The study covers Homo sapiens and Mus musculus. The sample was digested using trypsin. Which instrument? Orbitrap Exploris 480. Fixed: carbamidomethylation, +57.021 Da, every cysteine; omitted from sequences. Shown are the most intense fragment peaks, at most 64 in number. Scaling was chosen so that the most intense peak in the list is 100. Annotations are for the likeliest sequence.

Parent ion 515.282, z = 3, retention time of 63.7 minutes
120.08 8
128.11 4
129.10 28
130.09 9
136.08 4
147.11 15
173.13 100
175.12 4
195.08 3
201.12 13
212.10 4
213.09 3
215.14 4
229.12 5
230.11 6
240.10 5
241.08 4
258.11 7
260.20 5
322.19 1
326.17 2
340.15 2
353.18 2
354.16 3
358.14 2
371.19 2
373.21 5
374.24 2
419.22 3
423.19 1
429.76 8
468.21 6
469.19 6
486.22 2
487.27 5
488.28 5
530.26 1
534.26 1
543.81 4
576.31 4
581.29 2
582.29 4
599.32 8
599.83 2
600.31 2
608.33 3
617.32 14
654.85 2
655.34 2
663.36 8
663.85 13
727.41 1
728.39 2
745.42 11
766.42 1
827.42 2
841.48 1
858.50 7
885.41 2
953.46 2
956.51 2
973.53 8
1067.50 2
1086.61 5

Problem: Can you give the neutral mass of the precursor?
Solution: It comes to 1542.824 Da, via (m/z − 1.00728) × 3.

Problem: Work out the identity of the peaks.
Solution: 129.10 = y1-H2O, 130.09 = y1-NH3, 147.11 = y1, 173.13 = a2, 201.12 = b2, 229.12 = internal LD, 230.11 = internal QE-CO, 240.10 = internal QE-H2O, 258.11 = internal QE, 260.20 = y2, 353.18 = internal LQE-H2O, 358.14 = internal ENN, 371.19 = internal LQE, 373.21 = y6²⁺, 374.24 = y3, 429.76 = y7²⁺, 486.22 = internal QELD, 487.27 = y8²⁺, 488.28 = y4, 543.81 = y9²⁺, 599.32 = y5-H2O, 608.33 = y10²⁺, 617.32 = y5, 663.36 = y11-H2O²⁺, 663.85 = y11-NH3²⁺, 727.41 = y6-H2O, 728.39 = y6-NH3, 745.42 = y6, 841.48 = y7-NH3, 858.50 = y7, 956.51 = y8-NH3, 973.53 = y8, 1086.61 = y9

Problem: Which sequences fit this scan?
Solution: SLQELDLKENNLK
Chance of being right: 0.99

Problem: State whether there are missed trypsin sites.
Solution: 1: after K8.

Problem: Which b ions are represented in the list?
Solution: b2.

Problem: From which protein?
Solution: Volume-regulated anion channel subunit LRRC8C (LRRC8C, Q8TDW0, Homo sapiens), residues 613 to 625 (shared; other genes: 1).

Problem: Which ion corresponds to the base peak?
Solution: m/z 173.13 is due to a2, that is, the first 2 residues (SL), charge 1+, minus CO.